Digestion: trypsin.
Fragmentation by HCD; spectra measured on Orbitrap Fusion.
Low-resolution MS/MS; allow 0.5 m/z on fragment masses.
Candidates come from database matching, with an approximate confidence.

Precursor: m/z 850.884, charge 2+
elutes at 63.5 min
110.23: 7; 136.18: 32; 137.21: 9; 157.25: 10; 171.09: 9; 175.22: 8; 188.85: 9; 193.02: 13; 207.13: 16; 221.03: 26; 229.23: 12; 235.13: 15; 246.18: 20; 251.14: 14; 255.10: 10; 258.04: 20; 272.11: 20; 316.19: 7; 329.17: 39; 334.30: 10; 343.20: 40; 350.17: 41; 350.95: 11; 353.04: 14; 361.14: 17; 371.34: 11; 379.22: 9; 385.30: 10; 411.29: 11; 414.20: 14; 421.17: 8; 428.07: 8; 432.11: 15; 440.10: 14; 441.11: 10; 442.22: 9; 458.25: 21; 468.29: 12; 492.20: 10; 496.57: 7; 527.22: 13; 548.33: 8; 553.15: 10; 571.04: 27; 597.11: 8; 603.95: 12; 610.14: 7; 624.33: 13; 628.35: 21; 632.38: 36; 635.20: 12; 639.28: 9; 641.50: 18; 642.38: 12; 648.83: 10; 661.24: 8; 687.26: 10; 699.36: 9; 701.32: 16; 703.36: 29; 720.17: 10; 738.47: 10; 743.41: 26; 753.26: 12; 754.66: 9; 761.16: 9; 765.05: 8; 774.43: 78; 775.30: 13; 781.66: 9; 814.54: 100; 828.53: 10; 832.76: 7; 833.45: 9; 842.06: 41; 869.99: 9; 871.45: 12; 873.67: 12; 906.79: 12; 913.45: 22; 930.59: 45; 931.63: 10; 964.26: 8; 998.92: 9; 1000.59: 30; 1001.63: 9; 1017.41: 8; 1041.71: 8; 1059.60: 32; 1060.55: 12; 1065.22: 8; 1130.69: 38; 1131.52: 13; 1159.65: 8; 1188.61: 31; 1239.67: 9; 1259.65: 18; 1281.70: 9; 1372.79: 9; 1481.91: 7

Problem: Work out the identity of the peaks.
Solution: 175.22 y1 | 272.11 y2 | 343.20 y3 | 458.25 y4 | 628.35 y6 | 743.41 y7 | 814.54 y8 | 913.45 y9 | 1000.59 y10 | 1131.52 y11 | 1188.61 y12 | 235.13 b2 | 350.17 b3 | 701.32 b6 | 207.13 a2 | 842.06 precursor-H2O^2 | 1001.63 y10+i

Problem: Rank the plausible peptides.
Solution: YADYGMSVADAVDAPR (confidence 99%)

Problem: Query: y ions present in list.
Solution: y1, y2, y3, y4, y6, y7, y8, y9, y10, y11 and y12.

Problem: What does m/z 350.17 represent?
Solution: The ion observed at m/z 350.17 is b3. It represents the first 3 residues (YAD), charge 1+.